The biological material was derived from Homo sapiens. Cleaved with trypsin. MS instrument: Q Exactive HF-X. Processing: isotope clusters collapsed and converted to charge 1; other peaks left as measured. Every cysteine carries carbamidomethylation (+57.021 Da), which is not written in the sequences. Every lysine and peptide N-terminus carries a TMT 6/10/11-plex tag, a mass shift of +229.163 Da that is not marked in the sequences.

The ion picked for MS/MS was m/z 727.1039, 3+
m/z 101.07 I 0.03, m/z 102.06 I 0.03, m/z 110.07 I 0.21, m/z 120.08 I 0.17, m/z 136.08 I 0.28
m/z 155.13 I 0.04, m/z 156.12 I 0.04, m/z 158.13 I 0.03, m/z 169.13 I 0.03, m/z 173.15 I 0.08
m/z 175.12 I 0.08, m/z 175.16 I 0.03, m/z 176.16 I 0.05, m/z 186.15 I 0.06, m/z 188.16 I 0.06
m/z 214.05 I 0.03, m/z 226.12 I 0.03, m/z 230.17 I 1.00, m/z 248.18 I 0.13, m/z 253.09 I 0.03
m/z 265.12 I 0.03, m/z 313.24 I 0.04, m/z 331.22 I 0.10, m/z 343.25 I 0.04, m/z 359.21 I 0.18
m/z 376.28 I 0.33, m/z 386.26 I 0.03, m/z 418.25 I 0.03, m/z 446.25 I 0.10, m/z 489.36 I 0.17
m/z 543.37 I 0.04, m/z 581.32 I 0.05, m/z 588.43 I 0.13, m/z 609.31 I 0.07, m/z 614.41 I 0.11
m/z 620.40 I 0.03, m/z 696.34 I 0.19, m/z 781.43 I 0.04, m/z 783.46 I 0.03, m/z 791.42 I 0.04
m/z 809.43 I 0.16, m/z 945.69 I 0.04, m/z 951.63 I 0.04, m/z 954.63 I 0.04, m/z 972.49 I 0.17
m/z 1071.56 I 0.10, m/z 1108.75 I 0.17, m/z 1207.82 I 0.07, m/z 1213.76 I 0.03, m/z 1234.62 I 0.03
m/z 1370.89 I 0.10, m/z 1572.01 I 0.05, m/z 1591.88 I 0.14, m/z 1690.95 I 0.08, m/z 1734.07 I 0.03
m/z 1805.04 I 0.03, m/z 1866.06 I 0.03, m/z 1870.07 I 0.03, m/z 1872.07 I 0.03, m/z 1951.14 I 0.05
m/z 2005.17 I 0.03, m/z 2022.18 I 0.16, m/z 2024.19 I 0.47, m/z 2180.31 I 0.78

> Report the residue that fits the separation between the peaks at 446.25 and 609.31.
The residue mass of tyrosine (Y) is 163.06, which matches the gap of 163.06.

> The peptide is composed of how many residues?
12 residues long.

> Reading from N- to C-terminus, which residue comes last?
Lysine, K.

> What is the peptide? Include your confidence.
ESYSIYVYKVLK
Match confidence: 99%

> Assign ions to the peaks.
- imm E, 102.06
- imm Y, 136.08
- intact tag, 230.17
- a1, 331.22
- b1, 359.21
- y1, 376.28
- a2, 418.25
- b2, 446.25
- y2, 489.36
- a3, 581.32
- y3, 588.43
- b3, 609.31
- VYK internal, 620.40
- b4, 696.34
- a5, 781.43
- YVYK internal, 783.46
- b5-18, 791.42
- b5, 809.43
- y4, 945.69
- b6, 972.49
- b7, 1071.56
- y5, 1108.75
- y6, 1207.82
- b8, 1234.62
- y7, 1370.89
- b9, 1591.88
- b10, 1690.95
- y10, 1734.07

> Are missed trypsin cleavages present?
1, after K9.

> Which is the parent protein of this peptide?
Histone H2B type 3-B (H2BC26, Q8N257), residues 36 to 47; the same sequence is also encoded elsewhere (other genes: 6).

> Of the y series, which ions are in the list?
y1, y2, y3, y4, y5, y6, y7 and y10.

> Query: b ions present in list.
b1, b2, b3, b4, b5, b6, b7, b8, b9 and b10.